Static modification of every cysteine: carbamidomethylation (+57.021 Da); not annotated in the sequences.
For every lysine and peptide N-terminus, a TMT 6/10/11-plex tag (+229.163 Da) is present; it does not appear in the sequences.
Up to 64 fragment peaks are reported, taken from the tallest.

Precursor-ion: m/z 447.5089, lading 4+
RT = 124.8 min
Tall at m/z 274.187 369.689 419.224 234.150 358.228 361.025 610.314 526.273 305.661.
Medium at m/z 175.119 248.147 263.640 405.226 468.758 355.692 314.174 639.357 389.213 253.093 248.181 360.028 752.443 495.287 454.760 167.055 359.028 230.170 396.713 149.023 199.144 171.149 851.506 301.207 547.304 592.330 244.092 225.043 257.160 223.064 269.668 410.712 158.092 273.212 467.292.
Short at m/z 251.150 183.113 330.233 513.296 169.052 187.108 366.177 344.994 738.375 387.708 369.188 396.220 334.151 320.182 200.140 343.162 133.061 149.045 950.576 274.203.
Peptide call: AGHDQVVVLLHDVR, probability 99%
Elemental formula: C76[13C]4H132N23[15N]O22; Theoretical neutral mass: 1786.0053 Da; Precursor error: +0.7 ppm; Share of listed intensity explained: 68%; Backbone bonds with an ion: 13 of 13; Protein: Cytochrome b-245 chaperone 1 (CYBC1, Q9BQA9); Position in protein: 95-108; Organism: Homo sapiens; Observed mass: 1786.006 Da
Fragment annotation: 274.187 [y2], 369.689 [b5++], 419.224 [b6++], 358.228 [b2], 610.314 [b4], 526.273 [y4], 305.661 [b4++], 175.119 [y1], 248.147 [b3++], 263.640 [y4++], 468.758 [b7++], 639.357 [y5], 389.213 [y3], 253.093 [HD internal], 752.443 [y6], 495.287 [b3], 230.170 [tag ion], 199.144 [VV internal], 171.149 [VV-CO internal], 851.506 [y7], 301.207 [b1], 244.092 [DQ internal], 257.160 [y2-NH3], 410.712 [b6-NH3++], 158.092 [y1-NH3], 273.212 [a1], 467.292 [a3], 251.150 [LH internal], 330.233 [a2], 366.177 [LHD internal], 738.375 [b5], 320.182 [y5++], 343.162 [DQV internal], 950.576 [y8]

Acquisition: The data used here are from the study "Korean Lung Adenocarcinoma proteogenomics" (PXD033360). Sampled organism(s): Homo sapiens. Sample details: material: lung tissue; clinical group: never-smoker lung adenocarcinoma without EGFR or ALK alteration; extract: tryptic peptides, high-pH reversed-phase fraction, global proteome; fraction: 13. Cleavage enzyme: trypsin. How were the spectra acquired? On Q Exactive, using HCD.